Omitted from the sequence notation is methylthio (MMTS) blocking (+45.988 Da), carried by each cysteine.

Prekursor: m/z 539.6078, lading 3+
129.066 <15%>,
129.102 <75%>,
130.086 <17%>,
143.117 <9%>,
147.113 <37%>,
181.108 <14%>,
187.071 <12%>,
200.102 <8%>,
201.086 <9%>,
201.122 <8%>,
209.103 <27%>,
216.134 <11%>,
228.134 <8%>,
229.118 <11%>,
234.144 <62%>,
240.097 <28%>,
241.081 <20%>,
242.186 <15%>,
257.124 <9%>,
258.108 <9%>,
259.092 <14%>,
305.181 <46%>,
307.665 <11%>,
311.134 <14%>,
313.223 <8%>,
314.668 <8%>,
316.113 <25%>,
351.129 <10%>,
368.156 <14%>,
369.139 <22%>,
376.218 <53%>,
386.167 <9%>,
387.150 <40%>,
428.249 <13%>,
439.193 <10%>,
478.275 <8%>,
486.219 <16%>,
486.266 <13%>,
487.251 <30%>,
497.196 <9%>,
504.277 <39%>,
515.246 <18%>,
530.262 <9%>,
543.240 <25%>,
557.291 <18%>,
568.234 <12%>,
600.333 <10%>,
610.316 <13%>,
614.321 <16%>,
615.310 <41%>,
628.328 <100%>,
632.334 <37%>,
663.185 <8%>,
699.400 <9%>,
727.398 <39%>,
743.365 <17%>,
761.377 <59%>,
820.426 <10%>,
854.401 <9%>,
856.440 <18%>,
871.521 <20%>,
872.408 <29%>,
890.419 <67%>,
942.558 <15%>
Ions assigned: 147.113 y1 | 234.144 y2 | 305.181 y3 | 376.218 y4 | 504.277 y5 | 632.334 y6 | 761.377 y7 | 890.419 y8 | 242.186 b2 | 313.223 b3 | 428.249 b4 | 557.291 b5 | 628.328 b6 | 314.668 b6 2+ | 727.398 b7 | 856.440 b8 | 129.102 y1-H2O | 130.086 y1-NH3 | 216.134 y2-H2O | 486.266 y5-H2O | 487.251 y5-NH3 | 614.321 y6-H2O | 615.310 y6-NH3 | 307.665 y6-H2O 2+ | 743.365 y7-H2O | 872.408 y8-H2O | 610.316 b6-H2O | 600.333 a6 | 699.400 a7 | 187.071 int AD | 200.102 int QA | 201.086 int EA | 201.122 int VE-CO | 229.118 int VE | 240.097 int EQ-H2O | 241.081 int EE-H2O | 257.124 int QQ | 258.108 int EQ | 259.092 int EE | 316.113 int ADE | 368.156 int EQQ-H2O | 369.139 int EEQ-H2O | 386.167 int EQQ | 387.150 int EEQ | 486.219 int VEEQ
First choice: LKADEAVEEQQAASK [99%]
Modified residues: none; Formula: C67H113N19O27; Precursor error: -2.3 ppm; Share of listed intensity explained: 82%; Bond coverage: 13 of 14; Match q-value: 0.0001; Neutral mass: 1615.802 Da
Probably mixed in: HAAVVVENIK [z=2] - 209.103 b2 | 478.275 b5 | 820.426 b8 | 871.521 y8 | 942.558 y9

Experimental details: The sample was obtained from Marchantia polymorpha. Protease used: trypsin. MS2 spectra: HCD, acquired on Orbitrap Exploris 480.